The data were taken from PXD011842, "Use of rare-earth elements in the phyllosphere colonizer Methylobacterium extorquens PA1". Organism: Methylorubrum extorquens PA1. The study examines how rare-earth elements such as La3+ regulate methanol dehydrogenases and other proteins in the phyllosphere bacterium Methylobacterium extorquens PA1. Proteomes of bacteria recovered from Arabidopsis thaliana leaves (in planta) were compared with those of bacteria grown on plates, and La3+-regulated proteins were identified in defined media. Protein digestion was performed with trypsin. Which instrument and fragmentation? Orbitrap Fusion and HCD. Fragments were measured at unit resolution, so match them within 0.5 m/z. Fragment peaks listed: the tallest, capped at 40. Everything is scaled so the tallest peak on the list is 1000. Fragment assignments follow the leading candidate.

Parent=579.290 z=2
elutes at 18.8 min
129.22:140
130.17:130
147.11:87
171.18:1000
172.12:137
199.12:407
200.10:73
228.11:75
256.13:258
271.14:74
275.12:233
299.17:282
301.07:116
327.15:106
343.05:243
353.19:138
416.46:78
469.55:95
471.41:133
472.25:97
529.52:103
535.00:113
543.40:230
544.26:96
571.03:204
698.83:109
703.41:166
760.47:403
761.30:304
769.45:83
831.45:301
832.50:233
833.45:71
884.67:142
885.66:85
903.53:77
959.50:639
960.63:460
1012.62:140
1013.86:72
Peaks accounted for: 171.18 = a2 | 199.12 = b2 | 256.13 = b3 | 299.17 = a4 | 327.15 = b4 | 416.46 = y8++ | 471.41 = y10-H2O++ | 543.40 = y5 | 544.26 = y5 M+1 | 703.41 = y6 | 760.47 = y7 | 831.45 = y8 | 959.50 = y10 | 960.63 = y10 M+1
Ranked matches:
1. VVGAAGC(+57.02)AEPAR - 0.99
Molecular formula: C47H80N16O16S
Intensity explained: 57%
Bonds covered: 6 of 11
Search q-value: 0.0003
Precursor neutral mass: 1156.565 Da